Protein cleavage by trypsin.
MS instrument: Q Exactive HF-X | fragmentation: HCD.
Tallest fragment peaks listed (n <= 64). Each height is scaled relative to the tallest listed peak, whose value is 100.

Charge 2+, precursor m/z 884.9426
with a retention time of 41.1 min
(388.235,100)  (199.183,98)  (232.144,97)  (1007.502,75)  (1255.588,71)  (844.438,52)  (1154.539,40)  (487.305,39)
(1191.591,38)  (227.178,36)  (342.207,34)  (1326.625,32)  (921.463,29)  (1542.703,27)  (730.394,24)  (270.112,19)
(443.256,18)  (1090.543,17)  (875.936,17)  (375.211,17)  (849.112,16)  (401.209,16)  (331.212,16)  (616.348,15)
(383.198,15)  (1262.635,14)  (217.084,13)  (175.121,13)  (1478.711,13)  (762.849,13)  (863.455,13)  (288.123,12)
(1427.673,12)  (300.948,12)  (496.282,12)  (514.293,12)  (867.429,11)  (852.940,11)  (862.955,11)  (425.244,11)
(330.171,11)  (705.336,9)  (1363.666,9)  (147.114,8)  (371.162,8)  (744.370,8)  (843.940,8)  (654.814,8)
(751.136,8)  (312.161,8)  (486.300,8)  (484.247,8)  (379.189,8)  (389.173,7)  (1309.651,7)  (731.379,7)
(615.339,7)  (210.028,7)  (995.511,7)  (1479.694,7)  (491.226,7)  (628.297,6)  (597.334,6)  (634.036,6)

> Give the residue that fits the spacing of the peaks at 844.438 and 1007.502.
The spacing of 163.064 matches tyrosine (Y), whose residue mass is 163.063.

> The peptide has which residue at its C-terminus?
Residue: arginine (R).

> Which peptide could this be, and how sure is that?
1) LIDTATM[Oxidation]YNNEVGVGR: 0.99

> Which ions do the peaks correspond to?
175.12 is y(1), 199.18 is a(2), 217.08 is internal DT, 227.18 is b(2), 232.14 is y(2), 270.11 is internal DTA-H2O, 288.12 is internal DTA, 312.16 is internal IDT-H2O, 330.17 is internal IDT, 331.21 is y(3), 342.21 is b(3), 388.24 is y(4), 389.17 is internal DTAT, 401.21 is internal IDTA, 425.24 is b(4)-H2O, 443.26 is b(4), 486.30 is a(5), 487.31 is y(5), 496.28 is b(5)-H2O, 514.29 is b(5), 597.33 is b(6)-H2O, 615.34 is b(6), 616.35 is y(6), 628.30 is y(11)^2+, 654.81 is y(12)-H2O^2+, 705.34 is y(13)-H2O^2+, 730.39 is y(7), 744.37 is b(7)-H2O, 762.85 is y(14)-H2O^2+, 844.44 is y(8), 852.94 is precursor-CH4SO^2+, 875.94 is precursor-H2O^2+, 1007.50 is y(9), 1090.54 is y(10)-CH4SO, 1154.54 is y(10), 1191.59 is y(11)-CH4SO, 1255.59 is y(11), 1262.64 is y(12)-CH4SO, 1326.63 is y(12), 1427.67 is y(13), 1478.71 is y(14)-CH4SO, 1542.70 is y(14)